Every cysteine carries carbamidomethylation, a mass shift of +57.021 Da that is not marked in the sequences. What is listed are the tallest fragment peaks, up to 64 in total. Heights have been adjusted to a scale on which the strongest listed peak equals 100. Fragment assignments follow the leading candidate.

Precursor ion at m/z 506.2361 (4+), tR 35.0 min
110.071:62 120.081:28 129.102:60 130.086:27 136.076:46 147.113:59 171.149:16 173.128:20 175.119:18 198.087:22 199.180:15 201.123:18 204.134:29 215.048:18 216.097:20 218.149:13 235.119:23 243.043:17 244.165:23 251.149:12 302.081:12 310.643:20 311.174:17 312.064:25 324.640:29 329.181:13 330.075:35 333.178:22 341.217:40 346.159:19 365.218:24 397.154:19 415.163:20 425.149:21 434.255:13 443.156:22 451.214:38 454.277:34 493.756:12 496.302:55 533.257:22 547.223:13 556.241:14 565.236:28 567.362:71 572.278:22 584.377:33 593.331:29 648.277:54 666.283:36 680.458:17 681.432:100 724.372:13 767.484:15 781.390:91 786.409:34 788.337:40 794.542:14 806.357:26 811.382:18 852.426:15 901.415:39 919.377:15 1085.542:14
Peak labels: 147.113 [y1 +K], 333.178 [y3 +GE], 533.257 [y5 +AE], 648.277 [y6 +D], 324.640 [y6 2+], 806.357 [y8 +GT], 901.415 [b7], 451.214 [b7 2+], 1085.542 [b9 +LA], 129.102 [y1-H2O], 130.086 [y1-NH3], 788.337 [y8-H2O], 919.377 [y9-H2O]
Peptide candidates:
#1 LCRVEQDLAMGTDAEGEK, probability 90%
Mods: only the fixed ones; Monoisotopic mass: 2020.9194 Da; Intensity explained: 25%; Taxon: Homo sapiens; Order not shown by the fragments: L1-D7, L8-A9, G11-T12, A14-E15, G16-E17

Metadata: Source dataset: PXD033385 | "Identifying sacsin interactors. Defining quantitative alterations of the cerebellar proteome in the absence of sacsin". The study's record names Homo sapiens and Mus musculus. Sample details: strain: C57BL/6; material: cerebellum; genotype: wild type; extract: whole tissue lysate (8 M urea); method: Orbitrap Exploris 480. Digestion: trypsin. Fragmentation method: HCD.